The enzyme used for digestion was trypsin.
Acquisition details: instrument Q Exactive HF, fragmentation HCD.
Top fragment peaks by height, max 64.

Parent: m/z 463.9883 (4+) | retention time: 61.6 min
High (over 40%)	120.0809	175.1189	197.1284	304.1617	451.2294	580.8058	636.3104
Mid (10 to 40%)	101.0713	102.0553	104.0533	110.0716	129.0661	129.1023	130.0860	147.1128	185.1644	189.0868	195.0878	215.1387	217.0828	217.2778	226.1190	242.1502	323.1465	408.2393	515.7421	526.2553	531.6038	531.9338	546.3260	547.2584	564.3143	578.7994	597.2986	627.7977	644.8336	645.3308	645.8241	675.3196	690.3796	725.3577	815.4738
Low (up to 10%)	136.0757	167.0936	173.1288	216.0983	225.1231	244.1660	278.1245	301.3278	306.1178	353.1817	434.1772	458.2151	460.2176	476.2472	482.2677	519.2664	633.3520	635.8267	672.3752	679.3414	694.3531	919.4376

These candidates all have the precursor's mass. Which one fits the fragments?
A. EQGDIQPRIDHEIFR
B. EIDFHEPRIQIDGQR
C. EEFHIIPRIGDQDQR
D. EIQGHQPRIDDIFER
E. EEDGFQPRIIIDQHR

The answer is EIQGHQPRIDDIFER, option D.

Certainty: 0.99
Assignments:
| m/z | ion |
|---|---|
| 175.1189 | y1 |
| 304.1617 | y2 |
| 451.2294 | y3 |
| 226.1190 | y3^2+ |
| 564.3143 | y4 |
| 679.3414 | y5 |
| 580.8058 | y9^2+ |
| 644.8336 | y10^2+ |
| 635.8267 | y10-18^2+ |
| 225.1231 | b2-18 |
| 353.1817 | b3-18 |
| 547.2584 | b5-18 |
| 675.3196 | b6-18 |
| 578.7994 | b10-18^2+ |
| 636.3104 | b11-18^2+ |
| 102.0553 | a1 |
| 215.1387 | a2 |
| 167.0936 | int. GH-28 |
| 195.0878 | int. GH |
| 242.1502 | int. IQ |
| 323.1465 | int. QGH |
| 597.2986 | int. PRIDD |
| 101.0713 | imm Q |
| 110.0716 | imm H |
| 120.0809 | imm F |
| 645.3308 | y10^2+ isotope |